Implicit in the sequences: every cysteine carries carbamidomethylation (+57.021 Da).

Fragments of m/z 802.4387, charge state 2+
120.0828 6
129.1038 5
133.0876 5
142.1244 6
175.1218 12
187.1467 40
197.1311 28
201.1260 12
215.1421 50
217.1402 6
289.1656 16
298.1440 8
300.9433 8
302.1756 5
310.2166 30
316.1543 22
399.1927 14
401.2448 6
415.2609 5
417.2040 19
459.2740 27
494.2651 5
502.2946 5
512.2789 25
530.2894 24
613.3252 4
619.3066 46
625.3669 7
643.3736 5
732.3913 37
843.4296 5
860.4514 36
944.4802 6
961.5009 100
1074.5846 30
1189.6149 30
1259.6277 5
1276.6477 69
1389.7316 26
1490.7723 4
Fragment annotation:
175.1218	y1
289.1656	y2
459.2740	y4
619.3066	y5
732.3913	y6
860.4514	y7
961.5009	y8
1074.5846	y9
1189.6149	y10
1276.6477	y11
1389.7316	y12
1490.7723	y13
215.1421	b2
415.2609	b4
530.2894	b5
643.3736	b6
843.4296	y7-NH3
944.4802	y8-NH3
1259.6277	y11-NH3
197.1311	b2-H2O
310.2166	b3-H2O
512.2789	b5-H2O
625.3669	b6-H2O
187.1467	a2
502.2946	a5
201.1260	internal-IS
298.1440	internal-ISD-H2O
302.1756	internal-TIS
316.1543	internal-ISD
417.2040	internal-TISD
Peptide: ITISDITQLCGLNR [confident]
Molecular formula: C67H118N20O23S | Explained intensity: 92% | Cleavages seen: 12 of 13 | Protein match: TetR family transcriptional regulator (CKN69_12295, A0A5F0MCU6) | Residues: 27-40 | Protein's organism: Carnobacterium divergens | Precursor neutral mass: 1602.863 Da

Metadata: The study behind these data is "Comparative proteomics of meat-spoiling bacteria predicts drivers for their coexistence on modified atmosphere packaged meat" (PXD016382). Sample details: material: bacterial cells; medium: meat simulation medium; time: exponential growth phase. Digest: trypsin. Instrument: Q Exactive HF-X (fragmentation by HCD).